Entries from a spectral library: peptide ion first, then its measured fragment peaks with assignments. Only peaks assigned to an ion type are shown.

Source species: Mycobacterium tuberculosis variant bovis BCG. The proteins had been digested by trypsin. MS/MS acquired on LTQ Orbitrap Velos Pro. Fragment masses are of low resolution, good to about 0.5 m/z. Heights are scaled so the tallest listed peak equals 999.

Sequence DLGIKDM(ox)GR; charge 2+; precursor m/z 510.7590
175.1/43(y1) 201.1/117(a2) 229.1/78(b2)
286.1/234(b3) 311.8/60(y5^2+) 368.3/58(y6^2+)
371.3/82(a4) 379.2/260(y3) 380.3/29(y3 iso1)
396.8/524(y7^2+) 399.2/64(b4) 453.4/999(y8^2+)
494.2/389(y4) 495.3/55(y4 iso1) 501.6/208(parent-18^2+)
622.3/442(y5) 623.3/104(y5 iso1) 642.3/225(b6)
643.4/71(b6 iso1) 735.5/39(y6) 792.5/110(y7)
793.5/48(y7 iso1)
Probability correct: 99%

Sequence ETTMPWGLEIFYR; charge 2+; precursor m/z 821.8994
314.1/73(b3-18) 332.1/42(b3) 338.2/24(y2)
435.1/22(a4) 445.2/63(b4-18) 463.2/26(b4)
485.3/92(y3) 486.2/12(y3 iso1) 590.9/354(y9^2+)
598.3/64(y4) 599.4/13(y4 iso1) 656.5/62(y10^2+)
706.9/35(y11^2+) 727.4/118(y5) 746.3/22(b6)
785.3/24(b7-18) 786.1/11(b7-18 iso1) 840.4/51(y6)
841.5/15(y6 iso1) 897.5/199(y7) 1027.4/29(b9-18)
1045.4/16(b9) 1083.6/41(y8) 1084.7/23(y8 iso1)
1140.5/20(b10-18) 1141.6/12(b10-18 iso1) 1158.6/27(b10)
1180.6/999(y9) 1181.6/376(y9 iso1) 1287.6/14(b11-18)
1311.8/23(y10) 1312.7/16(y10 iso1) 1412.7/22(y11)
Probability correct: 99%

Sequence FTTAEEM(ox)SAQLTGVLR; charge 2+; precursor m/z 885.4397
288.2/236(y2) 444.3/678(y4) 545.4/942(y5)
641.5/160(y6-17) 658.5/999(y6) 659.4/140(y6 iso1)
752.6/435(y14-18^2+) 761.5/568(y14^2+) 786.6/730(y7)
787.6/261(y7 iso1) 808.5/210(b7-18) 826.4/158(b7)
857.6/633(y8) 858.7/349(y8 iso1) 876.6/175(parent-18^2+)
944.6/665(y9) 945.7/212(y9 iso1) 966.5/236(b9-18)
984.6/207(b9) 1091.7/608(y10) 1092.8/259(y10 iso1)
1112.5/339(b10) 1207.6/171(b11-18) 1220.7/717(y11)
1221.8/262(y11 iso1) 1225.6/463(b11) 1308.7/174(b12-18)
1326.8/323(b12) 1349.7/376(y12) 1350.7/202(y12 iso1)
1482.7/184(b14) 1483.8/181(b14 iso1) 1595.9/140(b15)
Probability correct: 99%

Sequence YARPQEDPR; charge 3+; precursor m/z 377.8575
175.1/53(y1) 207.1/42(a2) 235.1/49(b2)
272.2/638(y2) 363.2/32(a3) 391.2/39(b3)
430.8/999(b7^2+) 449.4/60(y7^2+) 484.8/83(y8^2+)
616.3/25(b5) 617.3/10(b5 iso1) 626.3/90(y5-18)
627.3/22(y5-18 iso1)
Probability correct: 95%

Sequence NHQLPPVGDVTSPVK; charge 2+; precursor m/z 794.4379
235.0/24(b2-17) 252.0/90(b2) 343.2/16(y3)
362.1/39(b3-18) 363.1/85(b3-17) 380.1/146(b3)
381.2/20(b3 iso1) 475.2/19(b4-18) 476.2/147(b4-17)
477.2/35(b4-17 iso1) 493.2/306(b4) 494.3/50(b4 iso1)
630.4/34(y6) 768.5/115(b7-18) 802.4/22(y8)
998.5/43(y10) 999.5/24(y10 iso1) 1095.6/999(y11)
1096.6/542(y11 iso1) 1208.7/153(y12) 1209.6/118(y12 iso1)
1319.8/60(y13-17) 1320.7/29(y13-17 iso1) 1336.7/95(y13)
1337.7/60(y13 iso1)
Probability correct: 90%

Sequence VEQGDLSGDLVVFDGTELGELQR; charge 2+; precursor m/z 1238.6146
602.2/99(y5) 603.1/48(y5 iso1) 642.4/71(b6)
715.5/201(y6) 729.3/85(b7) 844.6/103(y7)
845.5/62(y7 iso1) 901.4/108(b9) 945.4/92(y8)
985.7/76(y9-17) 996.5/92(b10-18) 1002.5/489(y9)
1003.6/166(y9 iso1) 1014.5/138(b10) 1095.6/166(b11-18)
1099.5/52(y10-18) 1113.5/408(b11) 1114.5/150(b11 iso1)
1117.5/439(y10) 1118.5/189(y10 iso1) 1124.7/160(y21^2+)
1194.7/144(b12-18) 1212.6/394(b12) 1213.6/160(b12 iso1)
1246.6/67(y11-18) 1264.6/998(y11) 1265.6/562(y11 iso1)
1345.6/50(y12-18) 1359.7/115(b13) 1360.7/78(b13 iso1)
1363.7/999(y12) 1364.6/607(y12 iso1) 1462.8/282(y13)
1463.8/156(y13 iso1) 1474.8/189(b14) 1575.9/130(y14)
1576.9/123(y14 iso1) 1632.9/56(b16) 1747.9/124(y16)
1749.0/145(y16 iso1) 1761.8/46(b17) 1835.0/130(y17)
1836.0/102(y17 iso1) 1874.9/107(b18) 1875.9/78(b18 iso1)
1948.1/61(y18) 1949.1/48(y18 iso1)
Probability correct: 99%